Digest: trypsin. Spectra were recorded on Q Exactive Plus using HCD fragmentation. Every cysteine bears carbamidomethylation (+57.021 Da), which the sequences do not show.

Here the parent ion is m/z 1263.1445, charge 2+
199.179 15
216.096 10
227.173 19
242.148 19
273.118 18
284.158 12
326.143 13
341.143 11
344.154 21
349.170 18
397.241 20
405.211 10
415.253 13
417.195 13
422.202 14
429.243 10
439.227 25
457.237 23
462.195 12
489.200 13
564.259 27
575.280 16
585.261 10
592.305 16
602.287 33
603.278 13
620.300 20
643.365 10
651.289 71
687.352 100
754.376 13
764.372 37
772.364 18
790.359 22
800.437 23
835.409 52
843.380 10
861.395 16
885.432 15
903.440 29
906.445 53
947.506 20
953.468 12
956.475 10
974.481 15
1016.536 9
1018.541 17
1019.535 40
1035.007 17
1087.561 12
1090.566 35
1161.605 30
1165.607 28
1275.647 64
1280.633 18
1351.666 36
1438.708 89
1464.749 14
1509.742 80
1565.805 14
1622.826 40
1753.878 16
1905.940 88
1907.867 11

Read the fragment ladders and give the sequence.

A precursor at m/z 1263.1445 with charge 2+ means a neutral mass of 2524.274 Da.

From the C-terminus, the y series, with water plus one proton (19.018) as its origin:
y? 349.170: +330.152 = an unread stretch
y? 564.259: +215.089 = maybe N + T, or Q + S; order not shown
y? 651.289: +87.030 = S
y? 764.372: +113.083 = L/I
y? 835.409: +71.037 = A
y? 906.445: +71.036 = A
y? 1019.535: +113.090 = L/I
y? 1090.566: +71.031 = A
y? 1161.605: +71.039 = A
y? 1275.647: +114.042 = N
y? 1438.708: +163.061 = Y
y? 1509.742: +71.034 = A
y? 1622.826: +113.084 = L/I
y? 1753.878: +131.052 = M
Going from the last y ion to the whole peptide (MH+): 771.40 = an unread stretch

b ions read from the N-terminal end; the starting point is a proton (1.007):
b2 227.173: +226.166 = tentatively L/I + L/I
b4 415.253: +188.080 = maybe G + M, or S + T; order not shown
b6 643.365: +228.112 = maybe D + L/I, or E + V, or M + P; order not shown
b8 903.440: +260.075 = maybe E + M; order not shown
b9 1016.536: +113.096 = L/I
b10 1087.561: +71.025 = A

Given the precursor mass, the b ion at 643.365 and the y ion at 1753.878 break bonds that are 129.05 apart: E

Reading, N- to C-terminus: [226.166][188.080][228.112]EMLAYNAALAALS[215.089][330.152] (unresolved stretches are given as masses). L = Leu or Ile.

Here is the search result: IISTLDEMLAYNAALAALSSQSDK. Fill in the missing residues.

The gap of 226.166 is II, calculated 226.168.
The gap of 188.080 is ST, calculated 188.080.
The gap of 228.112 is LD, calculated 228.111.
The gap of 215.089 is SQ, calculated 215.091.
The gap of 330.152 is SDK, calculated 330.154.
The peptide's calculated mass is 2524.273 Da.

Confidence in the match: near certain
Ions assigned:
- a2, 199.179
- int SQ, 216.096
- b2, 227.173
- y3, 349.170
- b4-18, 397.241
- b4, 415.253
- int STLD, 417.195
- int LDEM, 489.200
- y5, 564.259
- b6, 643.365
- y6, 651.289
- y7, 764.372
- y8, 835.409
- b8-18, 885.432
- b8, 903.440
- y9, 906.445
- b9, 1016.536
- y10, 1019.535
- b10, 1087.561
- y11, 1090.566
- y12, 1161.605
- y13, 1275.647
- y14, 1438.708
- y15, 1509.742
- y16, 1622.826
- y17, 1753.878